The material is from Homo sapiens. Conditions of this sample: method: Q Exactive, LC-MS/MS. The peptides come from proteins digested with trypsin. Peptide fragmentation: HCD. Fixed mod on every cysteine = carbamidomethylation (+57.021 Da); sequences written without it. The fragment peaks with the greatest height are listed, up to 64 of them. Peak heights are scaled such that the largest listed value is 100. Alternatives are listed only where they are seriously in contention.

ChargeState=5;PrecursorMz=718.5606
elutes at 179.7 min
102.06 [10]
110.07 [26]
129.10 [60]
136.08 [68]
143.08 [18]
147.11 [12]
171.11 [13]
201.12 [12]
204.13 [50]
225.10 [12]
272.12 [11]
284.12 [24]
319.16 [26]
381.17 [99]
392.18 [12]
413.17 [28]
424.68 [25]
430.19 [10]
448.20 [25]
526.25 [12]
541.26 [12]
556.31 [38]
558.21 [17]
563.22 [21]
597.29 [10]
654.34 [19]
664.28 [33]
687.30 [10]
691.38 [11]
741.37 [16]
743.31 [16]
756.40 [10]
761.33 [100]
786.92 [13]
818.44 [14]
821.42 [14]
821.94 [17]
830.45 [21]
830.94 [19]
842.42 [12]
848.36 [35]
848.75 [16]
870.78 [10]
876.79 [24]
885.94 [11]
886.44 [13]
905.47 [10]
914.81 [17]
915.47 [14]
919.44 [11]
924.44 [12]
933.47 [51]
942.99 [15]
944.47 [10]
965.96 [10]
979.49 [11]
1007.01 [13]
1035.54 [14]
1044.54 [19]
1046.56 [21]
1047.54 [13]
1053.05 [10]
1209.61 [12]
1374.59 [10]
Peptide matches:
- KAQLDYVDLYLIHSPMSLKPGEELSPTDEN[+0.9840]GK: confident, 99%
Modified residues: deamidation on N30 | Chemical formula: C159H250N38O54S | Calculated monoisotopic mass: 3587.7705 Da | Explained intensity: 76% | Bond coverage: 18 of 31 | Organism: Homo sapiens | Measured neutral mass: 3587.767 Da
What each peak is: 761.33: y(7); 381.17: y(7)²⁺; 136.08: Imm-Y; 129.10: y(1)-H2O; 933.47: b(8); 204.13: y(2); 556.31: b(5); 848.36: y(8); 664.28: y(6); 413.17: internal PGEE; 110.07: Imm-H; 319.16: y(3); 424.68: y(8)²⁺; 448.20: y(4); 876.79: b(23)³⁺; 284.12: internal PGE; 563.22: y(5); 1046.56: b(9); 1044.54: b(18)²⁺; 558.21: internal PTDEN[+0.9840]; 821.94: b(14)-NH3²⁺; 743.31: y(7)-H2O; 821.42: b(14)-H2O²⁺; 915.47: b(8)-H2O; 1035.54: b(18)-H2O²⁺; 818.44: b(7); 786.92: b(13)²⁺; 392.18: internal LDY; 225.10: internal HS; 526.25: internal PGEEL; 1209.61: b(10); 147.11: y(1); 201.12: internal SL; 924.44: y(25)³⁺; 979.49: b(17)-NH3²⁺; 687.30: y(13)²⁺; 430.19: y(4)-H2O; 102.06: Imm-E; 944.47: b(16)²⁺; 905.47: a(8)